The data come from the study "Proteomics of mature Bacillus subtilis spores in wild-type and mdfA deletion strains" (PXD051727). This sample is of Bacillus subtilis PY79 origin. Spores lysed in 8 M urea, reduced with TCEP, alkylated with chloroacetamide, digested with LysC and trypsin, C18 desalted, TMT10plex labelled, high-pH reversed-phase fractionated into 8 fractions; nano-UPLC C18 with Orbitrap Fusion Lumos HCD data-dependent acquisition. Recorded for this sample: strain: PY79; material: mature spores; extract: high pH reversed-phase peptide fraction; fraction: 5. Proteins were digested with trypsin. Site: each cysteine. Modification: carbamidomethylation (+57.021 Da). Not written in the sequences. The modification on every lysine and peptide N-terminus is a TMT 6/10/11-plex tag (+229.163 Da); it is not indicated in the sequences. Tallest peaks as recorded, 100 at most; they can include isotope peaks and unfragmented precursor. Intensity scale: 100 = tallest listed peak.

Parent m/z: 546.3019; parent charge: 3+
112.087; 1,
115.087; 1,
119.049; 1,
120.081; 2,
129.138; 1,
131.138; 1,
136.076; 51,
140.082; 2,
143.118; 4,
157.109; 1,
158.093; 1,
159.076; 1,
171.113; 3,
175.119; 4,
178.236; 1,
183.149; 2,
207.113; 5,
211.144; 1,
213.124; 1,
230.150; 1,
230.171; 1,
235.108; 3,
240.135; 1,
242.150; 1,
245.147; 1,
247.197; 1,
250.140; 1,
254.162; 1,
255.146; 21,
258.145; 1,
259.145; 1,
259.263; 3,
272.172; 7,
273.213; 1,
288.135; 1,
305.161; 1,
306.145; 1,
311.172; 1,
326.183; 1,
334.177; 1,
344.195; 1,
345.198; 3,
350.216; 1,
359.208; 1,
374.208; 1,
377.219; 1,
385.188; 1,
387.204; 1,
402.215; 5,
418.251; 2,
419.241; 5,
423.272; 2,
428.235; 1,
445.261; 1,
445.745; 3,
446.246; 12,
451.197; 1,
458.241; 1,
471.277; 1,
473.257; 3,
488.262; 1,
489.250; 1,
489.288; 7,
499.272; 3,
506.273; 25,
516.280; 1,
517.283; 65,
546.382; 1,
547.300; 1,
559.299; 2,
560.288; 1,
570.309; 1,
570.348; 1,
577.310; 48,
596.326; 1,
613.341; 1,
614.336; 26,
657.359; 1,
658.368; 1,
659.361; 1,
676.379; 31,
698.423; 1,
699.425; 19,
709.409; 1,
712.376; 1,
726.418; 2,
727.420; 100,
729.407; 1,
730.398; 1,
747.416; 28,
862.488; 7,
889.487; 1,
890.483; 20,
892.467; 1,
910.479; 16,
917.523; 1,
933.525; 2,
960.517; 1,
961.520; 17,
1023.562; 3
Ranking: {"DTAPLYAVASFPR": "almost certain"}
Modifications: only the fixed ones
Calculated mass: 1635.8823 Da
Precursor mass error: +0.9 ppm
Bond coverage: 12 of 12
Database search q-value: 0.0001
Protein: Uncharacterized protein YjdH (yjdH, O31649)
Observed mass: 1635.884 Da
Marked peaks: Imm-R-NH3 = 112.09, Imm-F = 120.08, tag reporter = 129.14, tag reporter = 131.14, Imm-Y = 136.08, int. AV-CO = 143.12, y1-H2O = 157.11, y1-NH3 = 158.09, int. AS = 159.08, int. AV = 171.11, y1 = 175.12, int. PL-CO = 183.15, int. YA-CO = 207.11, int. PL = 211.14, cleaved tag = 230.17, int. YA = 235.11, int. VAS-H2O = 240.14, int. AVA = 242.15, y2-H2O = 254.16, y2-NH3 = 255.15, int. VAS = 258.15, y2 = 272.17, int. ASF-H2O = 288.14, int. ASF = 306.15, int. YAV = 334.18, b1 = 345.20, y7^2 = 374.21, y3-NH3 = 402.22, a2 = 418.25, y3 = 419.24, b2-H2O = 428.24, b2 = 446.25, y4-H2O = 488.26, y4-NH3 = 489.25, a3 = 489.29, b3-H2O = 499.27, y4 = 506.27, b3 = 517.28, y5-H2O = 559.30, y5-NH3 = 560.29, y5 = 577.31, y11^2 = 596.33, b4 = 614.34, y6-H2O = 658.37, y6 = 676.38, a5 = 699.43, b5-H2O = 709.41, b5 = 727.42, y7-H2O = 729.41, y7 = 747.42, a6 = 862.49, b6 = 890.48, y8-H2O = 892.47, y8 = 910.48, a7 = 933.53, b7 = 961.52, y9 = 1023.56